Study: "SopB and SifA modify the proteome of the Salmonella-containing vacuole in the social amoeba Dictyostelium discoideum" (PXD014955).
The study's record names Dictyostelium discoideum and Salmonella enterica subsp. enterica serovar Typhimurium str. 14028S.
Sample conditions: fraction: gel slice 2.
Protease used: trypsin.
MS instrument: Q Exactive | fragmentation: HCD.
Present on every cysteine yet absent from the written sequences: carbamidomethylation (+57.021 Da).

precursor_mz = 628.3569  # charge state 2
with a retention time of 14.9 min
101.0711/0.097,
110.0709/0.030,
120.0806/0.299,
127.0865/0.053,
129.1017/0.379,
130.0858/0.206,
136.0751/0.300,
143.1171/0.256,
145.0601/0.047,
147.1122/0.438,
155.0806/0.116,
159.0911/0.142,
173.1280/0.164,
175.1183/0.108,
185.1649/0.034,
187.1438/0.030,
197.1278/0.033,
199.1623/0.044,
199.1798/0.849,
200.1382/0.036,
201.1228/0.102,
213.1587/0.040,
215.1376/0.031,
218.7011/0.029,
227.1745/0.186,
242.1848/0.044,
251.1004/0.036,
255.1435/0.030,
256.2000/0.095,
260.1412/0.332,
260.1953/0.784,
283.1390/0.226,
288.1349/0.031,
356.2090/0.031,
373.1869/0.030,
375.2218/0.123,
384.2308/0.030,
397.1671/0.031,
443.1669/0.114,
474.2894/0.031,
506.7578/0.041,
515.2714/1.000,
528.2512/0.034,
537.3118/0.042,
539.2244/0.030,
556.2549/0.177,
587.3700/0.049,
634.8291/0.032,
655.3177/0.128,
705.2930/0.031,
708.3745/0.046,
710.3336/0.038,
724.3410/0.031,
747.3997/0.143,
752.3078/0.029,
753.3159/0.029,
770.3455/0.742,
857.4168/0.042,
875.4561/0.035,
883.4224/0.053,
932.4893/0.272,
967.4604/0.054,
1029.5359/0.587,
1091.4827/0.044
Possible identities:
* IIPGQCLVDIK [99%]
PTMs: only the fixed ones
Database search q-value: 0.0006
Species: Dictyostelium discoideum
Stretches of unproven order: none
Fragment annotation:
515.27,y9 2+
199.18,a2
260.20,y2
1029.54,y9
147.11,y1
129.10,y1-H2O
932.49,y8
283.14,internal PGQ
130.09,y1-NH3
227.17,b2
556.25,internal PGQCL
747.40,y6
655.32,internal PGQCLV
375.22,y3
155.08,internal PG
443.17,internal PGQC
101.07,immonium Q
127.09,internal PG-CO
587.37,y5
242.18,y2-H2O
506.76,y9-NH3 2+
213.16,internal LV
875.46,y7
185.16,internal LV-CO
474.29,y4
373.19,internal CLV